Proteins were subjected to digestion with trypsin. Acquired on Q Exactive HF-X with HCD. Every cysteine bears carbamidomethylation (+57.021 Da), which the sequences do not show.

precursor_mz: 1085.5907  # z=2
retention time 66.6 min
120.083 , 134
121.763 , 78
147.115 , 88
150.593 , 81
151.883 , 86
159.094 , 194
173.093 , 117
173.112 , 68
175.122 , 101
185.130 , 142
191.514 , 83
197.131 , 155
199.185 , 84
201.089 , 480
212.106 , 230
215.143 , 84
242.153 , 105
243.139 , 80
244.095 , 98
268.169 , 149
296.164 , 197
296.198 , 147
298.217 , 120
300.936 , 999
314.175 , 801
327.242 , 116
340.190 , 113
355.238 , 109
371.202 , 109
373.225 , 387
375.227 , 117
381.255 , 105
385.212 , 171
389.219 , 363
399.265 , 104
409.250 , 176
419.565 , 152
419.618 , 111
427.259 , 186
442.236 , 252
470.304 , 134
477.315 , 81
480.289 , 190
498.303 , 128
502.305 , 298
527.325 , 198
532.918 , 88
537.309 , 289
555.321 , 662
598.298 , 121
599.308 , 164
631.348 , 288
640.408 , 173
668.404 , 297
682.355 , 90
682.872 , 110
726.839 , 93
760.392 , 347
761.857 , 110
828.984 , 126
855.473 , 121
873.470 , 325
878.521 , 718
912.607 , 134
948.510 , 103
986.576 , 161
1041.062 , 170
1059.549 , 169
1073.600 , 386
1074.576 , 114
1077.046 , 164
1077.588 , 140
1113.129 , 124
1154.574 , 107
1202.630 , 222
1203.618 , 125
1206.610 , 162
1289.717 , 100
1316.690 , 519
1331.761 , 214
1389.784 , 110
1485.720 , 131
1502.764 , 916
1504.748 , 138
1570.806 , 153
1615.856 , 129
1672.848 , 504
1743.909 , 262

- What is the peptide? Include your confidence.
  EALLAGIWNESLLEELNQK
Assignment confidence: confident, 99%

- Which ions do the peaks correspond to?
  147.115 [y(1)] | 159.094 [imm W] | 173.093 [a(2)] | 185.130 [int(AL)] | 201.089 [b(2)] | 215.143 [int(LE-CO)] | 242.153 [int(LAG)] | 243.139 [int(LE)] | 244.095 [int(NE)] | 296.164 [b(3)-H2O] | 298.217 [int(ALL)] | 314.175 [b(3)] | 355.238 [int(LLAG)] | 389.219 [y(3)] | 399.265 [a(4)] | 409.250 [b(4)-H2O] | 427.259 [b(4)] | 470.304 [a(5)] | 480.289 [b(5)-H2O] | 498.303 [b(5)] | 502.305 [y(4)] | 527.325 [a(6)] | 537.309 [b(6)-H2O] | 555.321 [b(6)] | 631.348 [y(5)] | 640.408 [a(7)] | 668.404 [b(7)] | 760.392 [y(6)] | 855.473 [y(7)-H2O] | 873.470 [y(7)] | 1073.600 [y(9)] | 1202.630 [y(10)] | 1316.690 [y(11)] | 1502.764 [y(12)] | 1615.856 [y(13)] | 1743.909 [y(15)]

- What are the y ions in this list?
  y1, y3, y4, y5, y6, y7, y9, y10, y11, y12, y13 and y15.

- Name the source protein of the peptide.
  Peptidase U32 family protein (RAK27_03600, A0AAW9JR09, Carnobacterium maltaromaticum), residues 264 to 282.

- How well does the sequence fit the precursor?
  A theoretical m/z of 1085.5732 puts the error at +16.2 ppm.

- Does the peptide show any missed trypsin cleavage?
  No.